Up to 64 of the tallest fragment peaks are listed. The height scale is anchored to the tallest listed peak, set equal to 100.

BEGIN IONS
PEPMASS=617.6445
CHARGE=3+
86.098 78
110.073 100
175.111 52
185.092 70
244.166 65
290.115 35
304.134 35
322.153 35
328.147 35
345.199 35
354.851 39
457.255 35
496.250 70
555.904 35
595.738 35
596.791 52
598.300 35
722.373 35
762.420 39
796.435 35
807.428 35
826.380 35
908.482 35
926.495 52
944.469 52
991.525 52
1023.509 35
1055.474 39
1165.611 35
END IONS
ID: M(+15.99)THVLRGEDHISNTPK, probability 90%
Modified residues: oxidation on M1
Formula: C77H127N25O26S
Theoretical neutral mass: 1849.9105 Da
Precursor error: +0.6 ppm
Backbone bonds with an ion: 4 of 15
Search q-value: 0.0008
From protein: Glutamate--tRNA ligase (gltX, P22250)
Organism: Bacillus subtilis
Order not shown by the fragments: M1-L5, R6-D9, I11-T14, P15-K16
Fragment assignments: y2 (244.17); y7 (796.44); b5 (598.30); b9 (1055.47); b10++ (596.79); b2-CH4SO (185.09); b3-CH4SO (322.15); immonium L/I (86.10); immonium H (110.07)

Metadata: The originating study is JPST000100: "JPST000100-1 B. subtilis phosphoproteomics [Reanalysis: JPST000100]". Sample species: Bacillus subtilis. The sample: extract: phosphopeptide enrichment. Proteolysis: trypsin. Instrument | TripleTOF 5600.